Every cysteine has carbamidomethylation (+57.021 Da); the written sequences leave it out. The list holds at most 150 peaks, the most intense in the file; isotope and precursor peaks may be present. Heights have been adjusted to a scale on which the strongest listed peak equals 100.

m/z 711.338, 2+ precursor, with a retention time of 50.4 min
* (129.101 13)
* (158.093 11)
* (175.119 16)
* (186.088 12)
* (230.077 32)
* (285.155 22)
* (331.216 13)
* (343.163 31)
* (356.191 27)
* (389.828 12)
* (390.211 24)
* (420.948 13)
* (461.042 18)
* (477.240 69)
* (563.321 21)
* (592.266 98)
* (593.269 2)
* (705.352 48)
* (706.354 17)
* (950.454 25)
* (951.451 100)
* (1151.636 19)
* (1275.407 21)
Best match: NDLQM(+15.99)VIN(+0.98)STNR
How sure: 95%
Modified residues: oxidation on M5 and deamidation on N8
Chemical formula: C56H96N18O23S
Bonds covered: 8 of 11
Source protein: AT05261p (CG31652, Q58CJ1)
Species: Drosophila melanogaster
Order taken from the database: N1-D2, M5-V6, T10-N11
Marked peaks: 175.119 = y1, 390.211 = y3, 477.240 = y4, 592.266 = y5, 705.352 = y6, 951.451 = y8, 230.077 = b2, 343.163 = b3, 158.093 = y1-NH3, 593.269 = y5 13C, 706.354 = y6 13C

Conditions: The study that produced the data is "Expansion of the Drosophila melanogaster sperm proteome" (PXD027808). Species sampled: Drosophila melanogaster. Recorded for this sample: strain: w1118; material: sperm from seminal vesicles; time: 7 days old; medium: cornmeal medium. The proteins underwent trypsin digestion. Acquisition was done on Q Exactive.